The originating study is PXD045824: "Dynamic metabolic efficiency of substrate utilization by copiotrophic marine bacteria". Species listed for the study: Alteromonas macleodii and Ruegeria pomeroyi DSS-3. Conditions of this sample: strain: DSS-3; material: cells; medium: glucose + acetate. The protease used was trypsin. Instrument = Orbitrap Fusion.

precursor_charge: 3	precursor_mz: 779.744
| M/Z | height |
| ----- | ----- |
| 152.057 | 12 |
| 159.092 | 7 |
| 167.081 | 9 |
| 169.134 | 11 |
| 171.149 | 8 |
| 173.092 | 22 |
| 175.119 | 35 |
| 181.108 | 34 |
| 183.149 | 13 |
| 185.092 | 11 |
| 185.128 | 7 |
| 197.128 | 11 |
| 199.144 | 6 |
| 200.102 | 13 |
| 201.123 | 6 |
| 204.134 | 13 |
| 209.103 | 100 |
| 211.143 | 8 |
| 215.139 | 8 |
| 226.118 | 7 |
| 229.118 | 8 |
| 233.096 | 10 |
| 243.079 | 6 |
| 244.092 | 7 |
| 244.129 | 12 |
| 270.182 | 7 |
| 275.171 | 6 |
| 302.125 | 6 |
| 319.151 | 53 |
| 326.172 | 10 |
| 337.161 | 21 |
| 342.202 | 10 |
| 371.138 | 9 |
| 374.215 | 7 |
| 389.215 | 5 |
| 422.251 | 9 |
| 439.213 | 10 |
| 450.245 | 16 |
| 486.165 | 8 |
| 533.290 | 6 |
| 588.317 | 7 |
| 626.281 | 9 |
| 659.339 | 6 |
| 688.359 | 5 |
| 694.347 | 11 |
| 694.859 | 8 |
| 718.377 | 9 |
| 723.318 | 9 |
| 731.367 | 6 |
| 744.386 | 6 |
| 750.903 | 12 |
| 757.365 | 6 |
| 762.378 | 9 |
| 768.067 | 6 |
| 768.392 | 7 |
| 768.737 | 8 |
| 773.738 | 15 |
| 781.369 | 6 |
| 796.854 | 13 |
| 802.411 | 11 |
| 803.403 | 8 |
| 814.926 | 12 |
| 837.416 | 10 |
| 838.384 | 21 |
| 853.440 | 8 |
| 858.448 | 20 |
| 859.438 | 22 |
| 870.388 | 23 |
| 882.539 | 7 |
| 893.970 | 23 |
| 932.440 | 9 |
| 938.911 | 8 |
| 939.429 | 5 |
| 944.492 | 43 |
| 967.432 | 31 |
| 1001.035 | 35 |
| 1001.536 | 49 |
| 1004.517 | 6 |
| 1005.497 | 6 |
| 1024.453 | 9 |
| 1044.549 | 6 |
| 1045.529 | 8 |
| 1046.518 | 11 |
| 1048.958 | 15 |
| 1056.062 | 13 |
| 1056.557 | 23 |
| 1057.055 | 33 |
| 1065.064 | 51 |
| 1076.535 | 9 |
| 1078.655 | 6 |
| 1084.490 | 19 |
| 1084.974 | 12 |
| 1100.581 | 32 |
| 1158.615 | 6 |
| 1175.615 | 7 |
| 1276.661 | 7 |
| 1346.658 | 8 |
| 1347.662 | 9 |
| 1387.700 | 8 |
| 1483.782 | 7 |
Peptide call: HAQLTASGAPVELLSAEETTRR
How sure: good, 90%
Other contenders: n/a
Source protein: FAD dependent oxidoreductase domain-containing protein (SPO0587, Q5LVV8)
Ions assigned: 169.134 (int. PV-CO), 173.092 (int. TA), 175.119 (y1), 181.108 (a2), 197.128 (int. PV), 200.102 (int. AQ), 201.123 (int. LS), 209.103 (b2), 215.139 (int. LT), 226.118 (int. GAP), 229.118 (int. VE), 319.151 (b3-H2O), 326.172 (int. PVE), 337.161 (b3), 342.202 (int. VEL), 422.251 (a4), 450.245 (b4), 588.317 (y10++), 750.903 (y13++), 773.738 (prec-H2O+++), 814.926 (y15++), 837.416 (b9), 858.448 (y16++), 893.970 (y17++), 932.440 (y8-NH3), 944.492 (y18++), 1001.035 (y19++), 1001.536 (y19++ isotope), 1044.549 (y9-H2O), 1045.529 (y9-NH3), 1056.062 (y20-H2O++), 1056.557 (y20-NH3++), 1057.055 (y20-NH3++ isotope), 1065.064 (y20++), 1100.581 (y21++), 1158.615 (y10-NH3), 1483.782 (y13-NH3)